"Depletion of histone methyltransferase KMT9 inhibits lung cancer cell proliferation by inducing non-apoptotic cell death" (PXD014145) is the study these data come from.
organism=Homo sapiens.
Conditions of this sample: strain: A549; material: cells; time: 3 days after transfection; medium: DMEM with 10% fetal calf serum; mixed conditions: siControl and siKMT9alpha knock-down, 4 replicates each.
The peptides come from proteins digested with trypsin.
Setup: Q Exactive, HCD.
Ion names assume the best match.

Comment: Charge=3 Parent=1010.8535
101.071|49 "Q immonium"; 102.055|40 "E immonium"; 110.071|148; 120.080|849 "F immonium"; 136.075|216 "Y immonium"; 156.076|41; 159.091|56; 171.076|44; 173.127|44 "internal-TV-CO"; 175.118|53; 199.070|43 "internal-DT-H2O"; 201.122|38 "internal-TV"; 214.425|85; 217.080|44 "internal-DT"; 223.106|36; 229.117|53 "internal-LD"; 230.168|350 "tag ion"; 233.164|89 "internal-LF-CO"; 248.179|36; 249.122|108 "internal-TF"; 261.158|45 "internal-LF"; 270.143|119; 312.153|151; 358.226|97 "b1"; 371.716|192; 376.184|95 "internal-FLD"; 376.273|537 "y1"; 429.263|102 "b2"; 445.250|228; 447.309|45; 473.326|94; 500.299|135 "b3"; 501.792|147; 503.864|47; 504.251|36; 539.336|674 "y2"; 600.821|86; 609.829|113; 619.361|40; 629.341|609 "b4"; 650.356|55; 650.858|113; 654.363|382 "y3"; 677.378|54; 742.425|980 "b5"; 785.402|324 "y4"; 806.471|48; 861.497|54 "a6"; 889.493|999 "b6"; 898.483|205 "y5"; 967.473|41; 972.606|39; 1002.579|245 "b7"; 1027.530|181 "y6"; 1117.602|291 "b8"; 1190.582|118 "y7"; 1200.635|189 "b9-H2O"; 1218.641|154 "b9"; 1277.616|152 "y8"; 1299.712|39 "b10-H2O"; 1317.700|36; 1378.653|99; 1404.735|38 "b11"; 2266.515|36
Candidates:
1. [+229.1629]-QAAELFLDTVSTFTSYELMDYK[+229.1629]	confident, 99%
PTMs: a TMT 6/10/11-plex tag on the N-terminus and a TMT 6/10/11-plex tag on K22
Formula: C133[13C]8H214N26[15N]2O43S
Calculated mass: 3029.5349 Da
Error: +1.2 ppm
Bond coverage: 18 of 21
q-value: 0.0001
Taxon: Homo sapiens
Order not shown by the fragments: V10-S11, T12-T14